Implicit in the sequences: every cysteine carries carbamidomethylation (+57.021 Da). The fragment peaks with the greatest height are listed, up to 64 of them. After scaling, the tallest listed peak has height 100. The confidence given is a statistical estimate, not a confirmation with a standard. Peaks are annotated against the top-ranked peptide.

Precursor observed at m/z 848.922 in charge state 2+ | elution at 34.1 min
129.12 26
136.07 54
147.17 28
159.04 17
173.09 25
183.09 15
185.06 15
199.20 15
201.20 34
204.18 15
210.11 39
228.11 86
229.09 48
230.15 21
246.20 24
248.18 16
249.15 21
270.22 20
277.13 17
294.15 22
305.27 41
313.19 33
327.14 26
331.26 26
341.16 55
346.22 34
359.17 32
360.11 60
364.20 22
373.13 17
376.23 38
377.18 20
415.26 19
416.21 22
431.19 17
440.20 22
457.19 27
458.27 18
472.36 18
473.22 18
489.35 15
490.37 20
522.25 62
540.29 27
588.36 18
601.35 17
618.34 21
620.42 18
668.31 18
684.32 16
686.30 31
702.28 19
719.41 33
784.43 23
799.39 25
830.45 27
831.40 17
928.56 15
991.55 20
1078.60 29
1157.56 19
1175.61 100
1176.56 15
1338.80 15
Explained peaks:
| m/z | ion |
|---|---|
| 129.12 | y_1-H2O |
| 136.07 | Y immonium |
| 147.17 | y_1 |
| 159.04 | b_2 |
| 228.11 | b_3-H2O |
| 246.20 | b_3 |
| 248.18 | y_2 |
| 331.26 | a_4 |
| 341.16 | b_4-H2O |
| 359.17 | b_4 |
| 377.18 | y_3 |
| 472.36 | y_4-H2O |
| 490.37 | y_4 |
| 522.25 | b_5 |
| 588.36 | y_11^2 |
| 601.35 | b_6-H2O or y_5-NH3 |
| 618.34 | y_5 |
| 719.41 | y_6 |
| 830.45 | y_7-NH3 |
| 831.40 | y_7-NH3+i |
| 991.55 | y_9 |
| 1078.60 | y_10 |
| 1157.56 | y_11-H2O |
| 1175.61 | y_11 |
| 1176.56 | y_11+i |
| 1338.80 | y_12 |
Likeliest peptide: ASSLYPSGSQTQIETK (0.99)
Modifications: none
Chemical formula: C72H117N19O28
Theoretical neutral mass: 1695.8315 Da
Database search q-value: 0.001
Protein: Dystonin (DST, Q03001)
Protein's organism: Homo sapiens
Precursor neutral mass: 1695.829 Da
Cleavage: one end was not made by the enzyme
Residues whose order the peaks leave open: A1-S2, G8-Q10

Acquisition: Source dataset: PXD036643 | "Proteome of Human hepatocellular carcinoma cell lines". The sample material stems from Homo sapiens. Sample details: run type: fraction series; strain: HCCLM3; material: cultured cells; health: hepatocellular carcinoma; medium: DMEM with 10% fetal bovine serum; extract: whole-cell lysate tryptic peptides, high-pH reversed-phase fractionated; fraction: 3. enzyme=trypsin. Instrument = Q Exactive HF; fragmentation = HCD. MS2 resolution: low (0.5 m/z tolerance).